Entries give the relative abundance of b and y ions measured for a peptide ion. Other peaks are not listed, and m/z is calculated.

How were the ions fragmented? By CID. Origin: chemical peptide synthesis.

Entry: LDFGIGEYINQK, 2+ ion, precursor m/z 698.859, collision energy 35
229.118 / 10 (b2)
275.171 / 15 (y2)
376.187 / 21 (b3)
389.214 / 179 (y3)
397.706 / 1 (y6++)
426.217 / 1 (y7++)
433.208 / 141 (b4)
482.759 / 20 (y8++)
502.298 / 95 (y4)
511.269 / 4 (y9++)
546.292 / 292 (b5)
584.803 / 466 (y10++)
603.314 / 35 (b6)
642.317 / 17 (y11++)
665.362 / 191 (y5)
732.356 / 69 (b7)
794.404 / 97 (y6)
851.426 / 1000 (y7)
895.420 / 63 (b8)
964.510 / 91 (y8)
1008.504 / 128 (b9)
1021.531 / 148 (y9)
1122.547 / 20 (b10)
1168.600 / 36 (y10)
1250.605 / 22 (b11)
1283.627 / 6 (y11)

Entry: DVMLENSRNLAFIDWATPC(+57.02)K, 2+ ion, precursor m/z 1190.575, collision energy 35
346.143 / 10 (b3)
404.196 / 193 (y3)
459.227 / 13 (b4)
505.244 / 61 (y4)
576.281 / 67 (y5)
588.270 / 22 (b5)
604.792 / 22 (y10++)
622.309 / 17 (b11++)
661.334 / 33 (y11++)
695.843 / 16 (b12++)
702.313 / 39 (b6)
718.356 / 30 (y12++)
752.385 / 34 (b13++)
762.360 / 326 (y6)
789.345 / 8 (b7)
796.406 / 33 (y13++)
809.898 / 33 (b14++)
839.922 / 5 (y14++)
877.387 / 239 (y7)
896.944 / 119 (y15++)
902.938 / 42 (b15++)
938.457 / 22 (b16++)
945.446 / 76 (b8)
961.465 / 88 (y16++)
990.471 / 99 (y8)
1018.007 / 66 (y17++)
1037.507 / 31 (b18++)
1059.489 / 177 (b9)
1083.527 / 98 (y18++)
1117.522 / 103 (b19++)
1133.061 / 161 (y19++)
1137.540 / 311 (y9)
1172.573 / 1000 (b10)
1208.577 / 76 (y10)
1243.610 / 161 (b11)
1321.661 / 65 (y11)
1390.678 / 188 (b12)
1503.762 / 258 (b13)
1591.805 / 36 (y13)
1618.789 / 571 (b14)
1678.837 / 37 (y14)
1804.869 / 63 (b15)
1875.906 / 110 (b16)
1976.953 / 226 (b17)

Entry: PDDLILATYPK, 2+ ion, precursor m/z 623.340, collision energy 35
213.087 / 56 (b2)
244.166 / 97 (y2)
328.114 / 330 (b3)
403.245 / 12 (y7++)
407.229 / 214 (y3)
441.198 / 330 (b4)
459.787 / 4 (y8++)
508.277 / 215 (y4)
517.300 / 6 (y9++)
554.282 / 369 (b5)
574.814 / 6 (y10++)
579.314 / 446 (y5)
667.366 / 226 (b6)
692.398 / 1000 (y6)
738.403 / 92 (b7)
805.482 / 535 (y7)
839.451 / 137 (b8)
918.566 / 126 (y8)
1002.514 / 53 (b9)
1033.593 / 284 (y9)
1099.567 / 7 (b10)
1148.620 / 118 (y10)

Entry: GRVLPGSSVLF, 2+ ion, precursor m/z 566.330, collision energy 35
166.086 / 21 (y1)
214.130 / 3 (b2)
262.171 / 1 (b5++)
279.170 / 180 (y2)
290.682 / 1 (b6++)
313.198 / 11 (b3)
334.198 / 1 (b7++)
377.714 / 26 (b8++)
378.239 / 26 (y3)
426.282 / 266 (b4)
427.248 / 264 (b9++)
465.271 / 26 (y4)
483.790 / 1000 (b10++)
523.335 / 9 (b5)
552.303 / 17 (y5)
580.357 / 4 (b6)
609.324 / 6 (y6)
667.389 / 27 (b7)
706.377 / 225 (y7)
754.421 / 31 (b8)
819.461 / 9 (y8)
853.489 / 421 (b9)
918.529 / 3 (y9)
966.573 / 78 (b10)

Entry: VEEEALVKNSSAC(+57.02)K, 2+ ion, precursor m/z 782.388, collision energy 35
229.118 / 45 (b2)
307.143 / 164 (y2)
358.161 / 86 (b3)
378.181 / 85 (y3)
397.695 / 47 (y7++)
447.229 / 18 (y8++)
465.213 / 123 (y4)
487.203 / 78 (b4)
503.771 / 23 (y9++)
506.769 / 13 (b9++)
539.290 / 163 (y10++)
550.285 / 4 (b10++)
552.245 / 222 (y5)
558.241 / 137 (b5)
593.801 / 2 (b11++)
603.811 / 258 (y11++)
629.320 / 22 (b12++)
666.288 / 763 (y6)
668.332 / 842 (y12++)
671.325 / 370 (b6)
709.335 / 14 (b13++)
732.854 / 226 (y13++)
770.393 / 232 (b7)
794.383 / 949 (y7)
893.451 / 1000 (y8)
898.488 / 21 (b8)
1006.535 / 621 (y9)
1012.531 / 77 (b9)
1077.572 / 427 (y10)
1099.563 / 52 (b10)
1186.595 / 33 (b11)
1206.615 / 125 (y11)
1257.632 / 74 (b12)
1335.657 / 111 (y12)
1417.663 / 66 (b13)
1464.700 / 3 (y13)

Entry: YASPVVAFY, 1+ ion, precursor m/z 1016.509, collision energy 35
322.140 / 7 (b3)
329.150 / 14 (y2)
400.187 / 3 (y3)
419.193 / 29 (b4)
499.255 / 30 (y4)
518.261 / 96 (b5)
598.324 / 1 (y5)
617.329 / 326 (b6)
688.366 / 464 (b7)
695.376 / 378 (y6)
782.408 / 186 (y7)
835.435 / 1000 (b8)
853.445 / 7 (y8)

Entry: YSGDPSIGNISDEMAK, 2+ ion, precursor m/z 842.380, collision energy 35
251.103 / 39 (b2)
308.124 / 10 (b3)
349.190 / 32 (y3)
423.151 / 264 (b4)
478.233 / 70 (y4)
482.724 / 2 (y9++)
520.204 / 18 (b5)
539.266 / 12 (y10++)
593.260 / 54 (y5)
607.236 / 62 (b6)
631.308 / 933 (y12++)
680.292 / 289 (y6)
688.822 / 43 (y13++)
717.332 / 140 (y14++)
720.320 / 361 (b7)
760.849 / 72 (y15++)
777.341 / 56 (b8)
793.376 / 102 (y7)
891.384 / 50 (b9)
907.419 / 110 (y8)
964.440 / 948 (y9)
1004.468 / 117 (b10)
1077.525 / 137 (y10)
1091.500 / 19 (b11)
1164.557 / 89 (y11)
1206.527 / 62 (b12)
1261.609 / 1000 (y12)
1335.570 / 31 (b13)
1376.636 / 20 (y13)
1433.658 / 31 (y14)
1466.610 / 29 (b14)
1520.690 / 7 (y15)
1537.647 / 42 (b15)

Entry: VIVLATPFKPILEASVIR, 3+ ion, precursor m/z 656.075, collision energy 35
213.160 / 109 (b2)
273.174 / 6 (y5++)
288.203 / 115 (y2)
312.228 / 173 (b3)
387.271 / 114 (y3)
394.237 / 80 (y7++)
425.312 / 97 (b4)
474.303 / 377 (y4)
485.310 / 47 (b9++)
496.349 / 251 (b5)
499.306 / 139 (y9++)
533.837 / 168 (b10++)
545.341 / 336 (y5)
563.353 / 21 (y10++)
590.379 / 155 (b11++)
597.397 / 360 (b6)
636.887 / 388 (y11++)
646.921 / 341 (b12++)
674.383 / 366 (y6)
685.414 / 531 (y12++)
694.450 / 13 (b7)
735.938 / 790 (y13++)
746.961 / 305 (b14++)
771.456 / 353 (y14++)
787.467 / 176 (y7)
790.477 / 257 (b15++)
827.998 / 490 (y15++)
841.518 / 40 (b8)
877.532 / 1000 (y16++)
896.553 / 161 (b17++)
900.551 / 44 (y8)
934.074 / 15 (y17++)
969.613 / 63 (b9)
997.604 / 69 (y9)
1066.666 / 47 (b10)
1125.699 / 4 (y10)
1179.750 / 76 (b11)
1292.834 / 26 (b12)

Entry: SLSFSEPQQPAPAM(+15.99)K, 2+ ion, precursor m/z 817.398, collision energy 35
288.155 / 7 (b3)
294.148 / 19 (y2)
365.185 / 9 (y3)
435.224 / 7 (b4)
462.238 / 415 (y4)
492.253 / 44 (y9++)
522.256 / 24 (b5)
533.275 / 17 (y5)
556.774 / 11 (y10++)
600.290 / 14 (y11++)
630.328 / 533 (y6)
651.298 / 96 (b6)
673.824 / 51 (y12++)
717.340 / 206 (y13++)
748.351 / 6 (b7)
758.387 / 45 (y7)
876.410 / 41 (b8)
886.445 / 16 (y8)
983.498 / 1000 (y9)
1004.468 / 263 (b9)
1101.521 / 12 (b10)
1112.541 / 121 (y10)
1172.558 / 322 (b11)
1199.573 / 132 (y11)
1269.611 / 8 (b12)
1340.648 / 21 (b13)
1346.641 / 12 (y12)
1433.673 / 8 (y13)
1487.683 / 37 (b14)

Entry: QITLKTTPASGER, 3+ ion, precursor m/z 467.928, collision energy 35
175.119 / 25 (y1)
181.095 / 1 (y3++)
224.611 / 41 (y4++)
242.150 / 36 (b2)
260.130 / 4 (y5++)
292.692 / 8 (b5++)
304.162 / 14 (y2)
308.656 / 974 (y6++)
343.198 / 9 (b3)
343.216 / 9 (b6++)
359.180 / 34 (y7++)
361.183 / 78 (y3)
393.740 / 44 (b7++)
409.704 / 13 (y8++)
448.215 / 251 (y4)
456.282 / 1000 (b4)
473.751 / 11 (y9++)
477.785 / 2 (b9++)
519.252 / 76 (y5)
521.301 / 13 (b10++)
530.293 / 40 (y10++)
549.811 / 6 (b11++)
580.817 / 284 (y11++)
584.377 / 6 (b5)
614.333 / 13 (b12++)
616.305 / 355 (y6)
637.359 / 12 (y12++)
685.424 / 5 (b6)
717.353 / 19 (y7)
786.472 / 30 (b7)
818.400 / 12 (y8)
946.495 / 1 (y9)
954.562 / 2 (b9)

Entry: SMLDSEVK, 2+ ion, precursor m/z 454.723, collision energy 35
147.113 / 10 (y1)
219.080 / 271 (b2)
246.181 / 26 (y2)
289.145 / 1 (y5++)
332.164 / 61 (b3)
345.687 / 22 (y6++)
375.224 / 6 (y3)
411.207 / 33 (y7++)
447.191 / 22 (b4)
462.256 / 32 (y4)
534.223 / 4 (b5)
577.283 / 209 (y5)
663.265 / 18 (b6)
690.367 / 1000 (y6)
762.334 / 27 (b7)
821.407 / 7 (y7)

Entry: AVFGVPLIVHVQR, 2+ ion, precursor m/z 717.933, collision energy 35
303.178 / 14 (y2)
318.181 / 9 (b3)
375.203 / 148 (b4)
376.232 / 24 (y6++)
402.246 / 21 (y3)
432.774 / 3 (y7++)
474.271 / 146 (b5)
481.301 / 140 (y8++)
517.313 / 1 (b10++)
530.835 / 12 (y9++)
539.305 / 92 (y4)
559.346 / 23 (y10++)
566.847 / 3 (b11++)
571.324 / 8 (b6)
632.880 / 175 (y11++)
638.373 / 84 (y5)
682.414 / 14 (y12++)
684.408 / 12 (b7)
751.457 / 39 (y6)
797.492 / 34 (b8)
864.541 / 14 (y7)
896.560 / 28 (b9)
961.594 / 1000 (y8)
1033.619 / 17 (b10)
1060.663 / 16 (y9)
1117.684 / 23 (y10)
1132.688 / 17 (b11)
1260.746 / 10 (b12)
1264.752 / 7 (y11)

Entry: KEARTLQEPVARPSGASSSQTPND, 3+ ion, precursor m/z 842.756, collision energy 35
248.088 / 12 (y2)
329.182 / 8 (b3)
345.140 / 294 (y3)
414.240 / 1 (b7++)
446.188 / 73 (y4)
478.762 / 27 (b8++)
485.283 / 6 (b4)
527.288 / 6 (b9++)
574.247 / 5 (y5)
576.822 / 12 (b10++)
586.331 / 2 (b5)
612.341 / 30 (b11++)
652.297 / 5 (y13++)
661.279 / 15 (y6)
687.816 / 9 (y14++)
690.391 / 204 (b12++)
699.415 / 3 (b6)
737.350 / 4 (y15++)
738.918 / 9 (b13++)
748.311 / 26 (y7)
782.434 / 33 (b14++)
785.876 / 29 (y16++)
810.944 / 38 (b15++)
827.473 / 13 (b7)
835.343 / 5 (y8)
850.398 / 2 (y17++)
889.979 / 31 (b17++)
906.380 / 2 (y9)
914.427 / 3 (y18++)
933.495 / 46 (b18++)
956.516 / 40 (b8)
963.401 / 36 (y10)
970.969 / 3 (y19++)
977.011 / 55 (b19++)
1021.493 / 2 (y20++)
1041.040 / 406 (b20++)
1053.569 / 1 (b9)
1091.564 / 1000 (b21++)
1099.543 / 1 (y21++)
1135.062 / 41 (y22++)
1140.091 / 7 (b22++)
1147.486 / 52 (y12)
1152.637 / 7 (b10)
1199.583 / 34 (y23++)
1223.674 / 7 (b11)
1303.587 / 5 (y13)
1374.624 / 11 (y14)
1379.775 / 1 (b12)
1473.693 / 2 (y15)
1563.860 / 1 (b14)
1570.746 / 3 (y16)
1699.788 / 1 (y17)